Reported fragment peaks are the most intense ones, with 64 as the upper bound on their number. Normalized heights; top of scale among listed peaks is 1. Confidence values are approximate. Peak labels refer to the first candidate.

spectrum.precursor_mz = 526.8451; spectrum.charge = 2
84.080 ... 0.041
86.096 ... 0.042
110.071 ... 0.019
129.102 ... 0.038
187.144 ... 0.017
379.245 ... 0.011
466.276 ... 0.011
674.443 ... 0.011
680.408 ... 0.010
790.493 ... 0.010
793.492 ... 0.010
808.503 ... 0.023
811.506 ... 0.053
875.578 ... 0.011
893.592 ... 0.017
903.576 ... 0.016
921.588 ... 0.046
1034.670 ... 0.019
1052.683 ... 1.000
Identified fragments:
1052.683: prec
811.506: y7
921.588: b8
86.096: imm(L/I)
84.080: imm(K-NH3)
808.503: b7
110.071: imm(H)
893.592: a8
903.576: b8-H2O
674.443: y6
379.245: b3
466.276: b4
790.493: b7-H2O
793.492: y7-H2O
ID: KLHSKITLL (85%); else KIHLSTKLL (15%)
More than one peptide fits the precursor and some of the fragments.
Calculated mass: 1051.6754 Da; Bonds covered: 5 of 8; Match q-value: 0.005; Source protein: THAP domain-containing protein 5 (THAP5, Q7Z6K1); Location: 340-348; Organism: Homo sapiens; Precursor neutral mass: 1051.676 Da; Order not fixed by the main ion series: K1-L2, K5-T7

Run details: Species of origin: Homo sapiens. Sample conditions: run type: fraction series; strain: SK-N-MC expressing HLA-A*02:01; material: cells; health: Ewing sarcoma; treatment: untreated; extract: HLA class I peptides (bb7.2 immunoprecipitation); fraction: 2. Keep in mind that nobody digested this sample with a protease before measuring it. Run on Orbitrap Fusion.